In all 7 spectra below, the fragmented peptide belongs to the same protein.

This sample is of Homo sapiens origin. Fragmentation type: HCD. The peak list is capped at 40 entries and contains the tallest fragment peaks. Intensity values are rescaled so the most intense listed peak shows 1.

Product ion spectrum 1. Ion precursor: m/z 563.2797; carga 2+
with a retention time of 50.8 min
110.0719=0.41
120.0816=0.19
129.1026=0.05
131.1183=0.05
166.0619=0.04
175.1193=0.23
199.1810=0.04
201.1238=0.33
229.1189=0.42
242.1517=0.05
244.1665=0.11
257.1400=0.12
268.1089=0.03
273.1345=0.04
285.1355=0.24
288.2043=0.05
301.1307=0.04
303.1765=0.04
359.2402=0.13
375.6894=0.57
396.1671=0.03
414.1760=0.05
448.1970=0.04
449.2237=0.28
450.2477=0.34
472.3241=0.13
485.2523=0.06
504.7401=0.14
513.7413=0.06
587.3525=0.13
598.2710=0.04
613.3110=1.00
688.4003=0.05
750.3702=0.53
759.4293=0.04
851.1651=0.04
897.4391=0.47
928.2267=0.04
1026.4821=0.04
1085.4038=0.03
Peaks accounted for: 175.1193 -> y1 +R | 303.1765 -> y2 +Q | 450.2477 -> y3 +F | 613.3110 -> y4 +Y | 750.3702 -> y5 +H | 375.6894 -> y5++ | 897.4391 -> y6 +F | 449.2237 -> y6++ | 1026.4821 -> y7 +E | 513.7413 -> y7++ | 229.1189 -> b2 +VE | 504.7401 -> y7-H2O++ | 201.1238 -> a2 | 257.1400 -> int(FH-CO) | 273.1345 -> int(HY-CO) | 285.1355 -> int(FH) | 301.1307 -> int(HY) | 396.1671 -> int(EFH-H2O) | 414.1760 -> int(EFH) | 448.1970 -> int(FHY) | 110.0719 -> imm. H | 120.0816 -> imm. F
Top candidate: VEFHYFQR
P(correct): 0.99

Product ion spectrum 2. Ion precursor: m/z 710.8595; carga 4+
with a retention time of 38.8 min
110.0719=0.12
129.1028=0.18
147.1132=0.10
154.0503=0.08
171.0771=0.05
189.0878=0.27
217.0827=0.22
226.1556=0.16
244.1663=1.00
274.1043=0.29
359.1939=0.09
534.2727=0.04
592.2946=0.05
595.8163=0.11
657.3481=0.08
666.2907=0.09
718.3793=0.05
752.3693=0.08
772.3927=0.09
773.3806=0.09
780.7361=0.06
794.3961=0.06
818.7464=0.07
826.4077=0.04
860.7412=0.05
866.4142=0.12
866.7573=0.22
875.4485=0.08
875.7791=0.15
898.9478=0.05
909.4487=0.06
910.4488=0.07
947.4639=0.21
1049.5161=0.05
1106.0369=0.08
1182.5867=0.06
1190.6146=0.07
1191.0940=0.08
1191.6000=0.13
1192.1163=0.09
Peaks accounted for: 147.1132 -> y1 +K | 244.1663 -> y2 +P | 359.1939 -> y3 +D | 772.3927 -> y7 | 909.4487 -> y8 +H | 1190.6146 -> y11 +PAL | 595.8163 -> y11++ | 773.3806 -> y14++ +MSH | 780.7361 -> y21+++ | 818.7464 -> y22+++ +N | 875.4485 -> y24+++ +GL | 217.0827 -> b2 +SE | 274.1043 -> b3 +G | 1182.5867 -> b11 | 752.3693 -> b21+++ | 866.4142 -> b24+++ +LND | 129.1028 -> y1-H2O | 226.1556 -> y2-H2O | 189.0878 -> a2 | 534.2727 -> int(PALHD) | 110.0719 -> imm. H | 875.7791 -> y24+++ isotope
Top candidate: SEGLNSTLKDHIMSHPALHDALNDPK
P(correct): 0.99

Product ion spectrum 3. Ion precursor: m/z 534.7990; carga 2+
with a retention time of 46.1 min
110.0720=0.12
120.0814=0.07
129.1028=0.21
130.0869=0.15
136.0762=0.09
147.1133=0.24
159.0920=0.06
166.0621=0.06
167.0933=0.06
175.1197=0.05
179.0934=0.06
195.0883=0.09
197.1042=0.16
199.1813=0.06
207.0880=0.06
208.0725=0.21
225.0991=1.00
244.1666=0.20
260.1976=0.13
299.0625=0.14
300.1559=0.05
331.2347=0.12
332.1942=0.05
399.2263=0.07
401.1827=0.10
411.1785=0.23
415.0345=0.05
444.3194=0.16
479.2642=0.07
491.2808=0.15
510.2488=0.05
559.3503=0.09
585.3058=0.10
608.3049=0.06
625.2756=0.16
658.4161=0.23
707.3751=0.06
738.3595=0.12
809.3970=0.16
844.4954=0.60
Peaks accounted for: 147.1133 -> y1 +K | 260.1976 -> y2 +L | 331.2347 -> y3 +A | 444.3194 -> y4 +I | 559.3503 -> y5 +D | 658.4161 -> y6 +V | 844.4954 -> y7 +W | 491.2808 -> y8++ +H | 225.0991 -> b2 +SH | 411.1785 -> b3 +W | 510.2488 -> b4 +V | 625.2756 -> b5 +D | 738.3595 -> b6 +I | 809.3970 -> b7 +A | 129.1028 -> y1-H2O | 130.0869 -> y1-NH3 | 207.0880 -> b2-H2O | 197.1042 -> a2 | 300.1559 -> int(DIA) | 399.2263 -> int(VDIA) | 401.1827 -> int(WVD) | 110.0720 -> imm. H | 159.0920 -> imm. W
Top candidate: SHWVDIALK
P(correct): 0.99

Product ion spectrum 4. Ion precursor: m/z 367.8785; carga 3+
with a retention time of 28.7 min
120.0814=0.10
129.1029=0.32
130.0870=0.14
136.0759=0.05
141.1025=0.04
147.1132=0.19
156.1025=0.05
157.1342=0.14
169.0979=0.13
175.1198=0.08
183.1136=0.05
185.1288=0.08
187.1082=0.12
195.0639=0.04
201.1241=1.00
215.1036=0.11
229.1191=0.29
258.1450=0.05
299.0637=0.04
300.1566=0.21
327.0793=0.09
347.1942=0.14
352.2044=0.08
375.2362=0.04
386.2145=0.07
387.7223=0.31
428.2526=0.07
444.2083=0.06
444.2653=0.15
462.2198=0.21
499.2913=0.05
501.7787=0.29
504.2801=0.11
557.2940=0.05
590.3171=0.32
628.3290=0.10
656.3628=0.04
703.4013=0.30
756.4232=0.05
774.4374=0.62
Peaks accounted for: 147.1132 -> y1 +K | 347.1942 -> y3 +AE | 462.2198 -> y4 +D | 590.3171 -> y5 +K | 703.4013 -> y6 +L | 352.2044 -> y6++ | 774.4374 -> y7 +A | 387.7223 -> y7++ | 444.2653 -> y8++ +I | 501.7787 -> y9++ +D | 215.1036 -> b2 +VD | 129.1029 -> y1-H2O | 130.0870 -> y1-NH3 | 258.1450 -> y2-H2O | 444.2083 -> y4-H2O | 756.4232 -> y7-H2O | 187.1082 -> a2 | 157.1342 -> int(IA-CO) | 185.1288 -> int(IA) | 201.1241 -> int(DI-CO) | 229.1191 -> int(DI) | 300.1566 -> int(DIA) | 428.2526 -> int(ALKD)
Top candidate: VDIALKDAEK
P(correct): 0.99

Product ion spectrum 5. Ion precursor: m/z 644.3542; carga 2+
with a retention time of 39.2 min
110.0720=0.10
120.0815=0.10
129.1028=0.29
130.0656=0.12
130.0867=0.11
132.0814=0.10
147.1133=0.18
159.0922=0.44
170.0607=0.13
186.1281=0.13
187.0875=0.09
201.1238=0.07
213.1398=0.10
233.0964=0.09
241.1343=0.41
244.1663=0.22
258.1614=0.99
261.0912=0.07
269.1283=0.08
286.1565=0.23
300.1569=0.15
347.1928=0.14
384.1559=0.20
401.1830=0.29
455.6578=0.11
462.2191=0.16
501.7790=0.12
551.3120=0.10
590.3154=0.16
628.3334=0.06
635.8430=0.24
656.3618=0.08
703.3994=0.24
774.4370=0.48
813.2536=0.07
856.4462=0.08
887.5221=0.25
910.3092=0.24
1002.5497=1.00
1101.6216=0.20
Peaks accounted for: 147.1133 -> y1 +K | 347.1928 -> y3 +AE | 462.2191 -> y4 +D | 590.3154 -> y5 +K | 703.3994 -> y6 +L | 774.4370 -> y7 +A | 887.5221 -> y8 +I | 1002.5497 -> y9 +D | 501.7790 -> y9++ | 1101.6216 -> y10 +V | 551.3120 -> y10++ | 286.1565 -> b2 +WV | 401.1830 -> b3 +D | 129.1028 -> y1-H2O | 130.0867 -> y1-NH3 | 258.1614 -> a2 | 635.8430 -> p-NH3++ | 300.1569 -> int(DIA) | 159.0922 -> imm. W
Top candidate: WVDIALKDAEK
P(correct): 0.99

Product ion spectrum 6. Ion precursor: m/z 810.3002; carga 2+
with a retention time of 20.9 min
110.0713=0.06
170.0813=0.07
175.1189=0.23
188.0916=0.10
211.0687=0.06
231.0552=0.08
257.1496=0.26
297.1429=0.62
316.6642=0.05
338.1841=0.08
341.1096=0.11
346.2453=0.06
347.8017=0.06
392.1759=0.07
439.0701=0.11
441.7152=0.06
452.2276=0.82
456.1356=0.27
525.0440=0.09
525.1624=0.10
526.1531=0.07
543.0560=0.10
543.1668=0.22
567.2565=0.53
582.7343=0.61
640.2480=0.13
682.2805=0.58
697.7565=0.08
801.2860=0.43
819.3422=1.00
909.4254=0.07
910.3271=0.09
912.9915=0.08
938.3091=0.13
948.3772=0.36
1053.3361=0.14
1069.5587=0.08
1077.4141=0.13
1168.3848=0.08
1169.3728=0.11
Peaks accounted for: 175.1189 -> y1 +R | 338.1841 -> y2 +Y | 452.2276 -> y4 +GG | 567.2565 -> y5 +D | 682.2805 -> y6 +D | 819.3422 -> y7 +H | 948.3772 -> y8 +E | 1077.4141 -> y9 +E | 582.7343 -> y10++ +S | 640.2480 -> y11++ +D | 697.7565 -> y12++ +D | 341.1096 -> b3 +[Gln->pyro-Glu]-QND | 456.1356 -> b4 +D | 543.1668 -> b5 +S | 938.3091 -> b8 +EEH | 1053.3361 -> b9 +D | 1168.3848 -> b10 +D | 525.1624 -> b5-H2O | 801.2860 -> p-H2O++ | 110.0713 -> imm. H
Top candidate: [Gln->pyro-Glu]-QNDDSEEHDDGGYR
P(correct): 0.99

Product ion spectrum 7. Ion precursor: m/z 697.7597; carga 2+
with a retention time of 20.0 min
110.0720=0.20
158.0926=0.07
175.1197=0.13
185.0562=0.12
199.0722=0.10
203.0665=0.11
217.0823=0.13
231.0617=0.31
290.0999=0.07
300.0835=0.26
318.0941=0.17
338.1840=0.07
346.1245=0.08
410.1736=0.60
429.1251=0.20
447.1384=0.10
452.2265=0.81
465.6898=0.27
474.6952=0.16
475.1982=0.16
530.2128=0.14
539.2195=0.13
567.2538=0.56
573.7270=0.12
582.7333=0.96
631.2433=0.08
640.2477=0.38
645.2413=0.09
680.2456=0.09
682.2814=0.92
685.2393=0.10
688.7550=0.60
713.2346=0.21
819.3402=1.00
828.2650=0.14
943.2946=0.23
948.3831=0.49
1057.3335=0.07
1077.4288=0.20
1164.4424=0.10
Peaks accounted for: 175.1197 -> y1 +R | 338.1840 -> y2 +Y | 452.2265 -> y4 +GG | 567.2538 -> y5 +D | 682.2814 -> y6 +D | 819.3402 -> y7 +H | 410.1736 -> y7++ | 948.3831 -> y8 +E | 474.6952 -> y8++ | 1077.4288 -> y9 +E | 539.2195 -> y9++ | 582.7333 -> y10++ +S | 640.2477 -> y11++ +D | 231.0617 -> b2 +DD | 318.0941 -> b3 +S | 447.1384 -> b4 +E | 713.2346 -> b6 +EH | 828.2650 -> b7 +D | 943.2946 -> b8 +D | 1057.3335 -> b10 +GG | 158.0926 -> y1-NH3 | 465.6898 -> y8-H2O++ | 530.2128 -> y9-H2O++ | 573.7270 -> y10-H2O++ | 631.2433 -> y11-H2O++ | 300.0835 -> b3-H2O | 429.1251 -> b4-H2O | 203.0665 -> a2 | 290.0999 -> a3 | 685.2393 -> a6 | 688.7550 -> p-H2O++ | 199.0722 -> int(SE-H2O) | 217.0823 -> int(SE) | 346.1245 -> int(SEE) | 110.0720 -> imm. H | 475.1982 -> y8++ isotope
Top candidate: DDSEEHDDGGYR
P(correct): 0.99

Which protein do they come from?
tRNA:m(4)X modification enzyme TRM13 homolog (TRMT13, Q9NUP7).

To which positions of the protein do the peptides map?
SEGLNSTLKDHIMSHPALHDALNDPK (130-155), SHWVDIALK (197-205), WVDIALKDAEK (199-209), VDIALKDAEK (200-209), VEFHYFQR (359-366), QNDDSEEHDDGGYR (393-406), DDSEEHDDGGYR (395-406).

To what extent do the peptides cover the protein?
61 of 481 residues covered (13%).